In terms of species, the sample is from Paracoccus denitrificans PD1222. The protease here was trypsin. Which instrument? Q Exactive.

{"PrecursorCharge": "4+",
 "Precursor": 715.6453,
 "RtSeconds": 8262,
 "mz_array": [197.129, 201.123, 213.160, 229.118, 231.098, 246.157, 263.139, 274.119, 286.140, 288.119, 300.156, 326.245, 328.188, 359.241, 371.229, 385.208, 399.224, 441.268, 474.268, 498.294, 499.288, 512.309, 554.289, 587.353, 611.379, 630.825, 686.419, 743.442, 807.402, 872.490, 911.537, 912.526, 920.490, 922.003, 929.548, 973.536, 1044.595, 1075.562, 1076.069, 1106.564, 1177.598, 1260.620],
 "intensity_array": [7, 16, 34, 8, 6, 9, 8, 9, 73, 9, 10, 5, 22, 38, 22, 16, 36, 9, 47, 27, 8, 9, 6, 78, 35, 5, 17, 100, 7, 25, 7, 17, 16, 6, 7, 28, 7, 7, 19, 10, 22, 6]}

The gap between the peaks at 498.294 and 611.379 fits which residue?
With a residue mass of 113.084, leucine or isoleucine (L/I) matches the gap of 113.085.

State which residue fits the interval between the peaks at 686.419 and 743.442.
The step is 57.023; glycine (G) has residue mass 57.021 and matches it.

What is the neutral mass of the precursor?
With 1.00728 as the proton mass, (m/z − 1.00728) × 4 = 2858.552 Da.

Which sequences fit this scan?
VADLVLVPVATSHVDLWATEGVLDLAR (0.99)

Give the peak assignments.
743.44 [y(7)], 587.35 [y(5)], 286.14 [b(3)], 474.27 [y(4)], 359.24 [y(3)], 399.22 [b(4)], 611.38 [b(6)], 213.16 [int. LV], 973.54 [y(9)], 498.29 [b(5)], 872.49 [y(8)], 371.23 [a(4)], 328.19 [int. DLV], 1076.07 [y(20)++ 13C], 686.42 [y(6)], 385.21 [int. GVLD], 201.12 [int. DL-CO], 300.16 [int. ADL], 246.16 [y(2)], 288.12 [int. TEG], 441.27 [int. DLVL], 229.12 [int. DL], 1075.56 [y(20)++], 197.13 [int. VP], 231.10 [int. TE], 326.25 [int. LVL]

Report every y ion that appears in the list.
y2, y3, y4, y5, y6, y7, y8, y9 and y20.

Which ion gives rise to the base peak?
m/z 743.442 is y(7): the last 7 residues (GVLDLAR), charge 1+.

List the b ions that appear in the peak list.
b3, b4, b5 and b6.

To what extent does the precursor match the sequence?
The theoretical m/z is 715.6458, which gives an error of -0.7 ppm.